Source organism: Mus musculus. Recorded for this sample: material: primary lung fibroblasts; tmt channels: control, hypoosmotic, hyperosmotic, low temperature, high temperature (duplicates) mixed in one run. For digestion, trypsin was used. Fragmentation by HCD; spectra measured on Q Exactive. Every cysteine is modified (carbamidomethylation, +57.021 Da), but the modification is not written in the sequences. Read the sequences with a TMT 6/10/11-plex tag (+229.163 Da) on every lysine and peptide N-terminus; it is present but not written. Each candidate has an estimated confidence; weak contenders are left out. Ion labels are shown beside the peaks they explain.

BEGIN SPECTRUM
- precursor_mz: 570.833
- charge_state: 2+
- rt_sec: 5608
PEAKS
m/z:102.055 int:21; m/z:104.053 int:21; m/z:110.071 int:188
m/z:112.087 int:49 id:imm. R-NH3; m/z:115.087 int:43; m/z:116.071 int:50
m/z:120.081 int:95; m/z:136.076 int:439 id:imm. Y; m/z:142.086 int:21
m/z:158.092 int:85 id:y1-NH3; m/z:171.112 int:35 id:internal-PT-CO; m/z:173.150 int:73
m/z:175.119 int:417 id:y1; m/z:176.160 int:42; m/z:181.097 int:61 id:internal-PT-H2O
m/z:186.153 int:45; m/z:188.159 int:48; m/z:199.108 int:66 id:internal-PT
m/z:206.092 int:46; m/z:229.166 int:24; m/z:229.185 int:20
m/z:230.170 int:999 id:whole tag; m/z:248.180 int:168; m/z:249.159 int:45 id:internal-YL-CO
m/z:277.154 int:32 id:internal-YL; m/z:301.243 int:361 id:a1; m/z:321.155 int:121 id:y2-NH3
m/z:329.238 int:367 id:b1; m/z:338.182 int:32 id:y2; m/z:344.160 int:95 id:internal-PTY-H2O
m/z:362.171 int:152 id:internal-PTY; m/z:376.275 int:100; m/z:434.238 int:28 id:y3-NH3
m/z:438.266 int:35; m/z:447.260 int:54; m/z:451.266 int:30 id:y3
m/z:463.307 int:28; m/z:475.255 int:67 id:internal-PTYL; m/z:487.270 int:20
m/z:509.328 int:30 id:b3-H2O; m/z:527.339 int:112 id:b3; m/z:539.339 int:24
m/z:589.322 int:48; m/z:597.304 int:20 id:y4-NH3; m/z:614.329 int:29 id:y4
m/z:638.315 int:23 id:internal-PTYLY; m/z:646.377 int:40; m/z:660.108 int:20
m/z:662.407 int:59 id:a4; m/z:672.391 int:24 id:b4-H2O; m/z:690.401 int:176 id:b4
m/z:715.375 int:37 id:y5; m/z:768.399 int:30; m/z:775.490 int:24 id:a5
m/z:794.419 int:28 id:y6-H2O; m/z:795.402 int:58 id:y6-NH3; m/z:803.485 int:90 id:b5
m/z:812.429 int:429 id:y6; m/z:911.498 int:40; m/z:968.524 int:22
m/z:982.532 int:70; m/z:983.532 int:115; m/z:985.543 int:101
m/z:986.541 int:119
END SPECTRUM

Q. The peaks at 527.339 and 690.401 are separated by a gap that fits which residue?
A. The residue matching the gap of 163.062 is tyrosine (Y), residue mass 163.063.

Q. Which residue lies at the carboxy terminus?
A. That is arginine (R).

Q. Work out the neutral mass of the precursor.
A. 1139.651 Da, calculated as (m/z − 1.00728) × 2.

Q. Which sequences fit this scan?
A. VPTYLYR
Assignment confidence: very high, 99%

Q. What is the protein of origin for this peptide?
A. Caspase-7 (Casp7, P97864), residues 55 to 61.

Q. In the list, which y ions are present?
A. y1, y2, y3, y4, y5 and y6.

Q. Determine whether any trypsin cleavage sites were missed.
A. The peptide contains none.